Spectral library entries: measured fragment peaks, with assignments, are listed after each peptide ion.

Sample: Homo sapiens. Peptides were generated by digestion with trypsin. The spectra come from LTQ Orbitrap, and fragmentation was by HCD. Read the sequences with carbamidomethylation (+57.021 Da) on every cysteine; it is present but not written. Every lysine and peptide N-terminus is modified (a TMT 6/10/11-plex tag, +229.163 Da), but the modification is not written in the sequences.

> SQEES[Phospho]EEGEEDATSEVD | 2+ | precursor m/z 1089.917
(102.055,29) [imm. E]
(152.056,44)
(159.076,18) [int. EG-CO]
(171.076,32) [int. TS-H2O]
(173.508,27)
(187.071,33) [int. EG]
(189.086,16) [int. TS]
(199.071,26) [int. SE-H2O]
(217.082,57) [int. SE]
(233.113,41) [y2]
(241.081,21)
(245.076,21) [int. ED]
(270.108,17)
(298.102,21) [int. EEG-H2O]
(300.118,33) [int. TSE-H2O]
(316.114,27) [int. EEG]
(316.150,20) [int. SEV]
(318.128,19) [int. TSE]
(356.108,21)
(431.140,28) [int. GEED]
(445.260,32) [b2]
(451.208,20)
(515.728,38)
(544.240,44)
(574.303,64) [b3]
(599.755,33)
(608.761,38)
(664.275,28)
(703.343,60) [b4]
(721.791,44)
(730.793,63)
(772.366,45) [b5-H3PO4]
(901.408,95) [b6-H3PO4]
(1030.450,100) [b7-H3PO4]
(1087.470,29) [b8-H3PO4]
(1128.426,80) [b7]
(1216.512,58) [b9-H3PO4]
(1314.487,36) [b9]
(1345.551,25) [b10-H3PO4]
(1460.580,25) [b11-H3PO4]
Conf.: very high

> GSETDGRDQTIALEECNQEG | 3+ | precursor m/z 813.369
(102.055,14) [imm. E]
(133.043,12) [imm. C(cam)]
(169.097,11)
(173.511,15)
(187.071,27) [y2-H2O]
(226.082,11)
(230.170,26) [tag ion]
(240.097,12) [int. QE-H2O]
(240.134,19)
(241.082,21)
(258.108,15) [int. QE]
(275.081,16) [int. CN]
(369.139,20)
(376.274,15)
(386.111,15)
(403.141,11) [int. CNQ]
(524.247,18) [b8++]
(588.280,12) [b9++]
(616.786,13)
(624.802,16)
(629.795,12) [b10-H2O++]
(638.801,40) [b10++]
(673.329,14)
(681.345,41)
(695.342,61) [b11++]
(716.864,24)
(719.339,44) [b5]
(730.861,100) [b12++]
(773.405,16)
(787.402,81) [b13++]
(837.924,16)
(851.923,75) [b14++]
(902.447,17)
(916.445,48) [b15++]
(917.434,28)
(950.956,12)
(982.461,15)
(996.457,16) [b16++]
(1053.481,19) [b17++]
(1090.497,12)
Conf.: very high

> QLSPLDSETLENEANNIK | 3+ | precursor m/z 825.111
(133.086,43)
(152.056,20)
(173.506,16)
(226.082,13) [int. EN-H2O]
(230.170,23) [tag ion]
(244.091,12) [int. EN]
(300.118,17)
(310.139,20)
(326.171,24) [int. PLD]
(358.227,15) [b1]
(376.275,100) [y1]
(397.171,15)
(427.820,9)
(471.311,18) [b2]
(473.327,73)
(485.771,13)
(489.359,35) [y2]
(558.344,73) [b3]
(582.807,13)
(586.413,25)
(591.815,10)
(600.818,10)
(601.318,12)
(603.399,30) [y3]
(699.495,11)
(717.443,35) [y4]
(727.928,26)
(768.479,28) [b5]
(788.481,44) [y5]
(843.420,10)
(883.505,56) [b6]
(917.521,11) [y6]
(952.528,11) [b7-H2O]
(970.538,14) [b7]
(1031.564,24) [y7]
(1099.582,26) [b8]
(1143.575,11) [y8-NH3]
(1160.605,13) [y8]
(1182.617,20) [b9-H2O]
(1200.638,22)
Conf.: very high

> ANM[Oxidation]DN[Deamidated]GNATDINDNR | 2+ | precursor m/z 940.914
(112.050,4)
(138.054,3)
(152.056,50)
(158.092,2) [y1-NH3]
(173.506,22)
(175.118,4) [y1]
(230.169,11) [tag ion]
(248.076,2)
(272.135,8) [y2-NH3]
(273.212,3) [a1]
(289.144,3)
(289.161,51) [y2]
(301.206,11) [b1]
(387.253,8) [a2]
(415.248,7) [b2]
(425.989,2)
(426.029,3)
(426.064,4)
(484.177,2)
(501.202,3) [y4-NH3]
(613.311,17) [b4-CH4SO]
(631.316,37) [y5]
(677.310,8) [b4]
(695.320,6)
(728.338,37) [b5-CH4SO]
(757.413,2)
(792.339,14) [b5]
(873.395,10)
(891.393,2)
(899.903,6)
(900.405,19) [y8-H2O]
(908.914,100) [precursor-CH4SO++]
(932.406,4) [precursor-NH3++]
(970.434,2) [b8-CH4SO]
(1072.460,3) [y10-NH3]
(1089.487,38) [y10]
(1158.512,8)
(1186.511,20) [y11-H2O]
(1204.510,16) [y11]
(1482.660,2)
Conf.: very high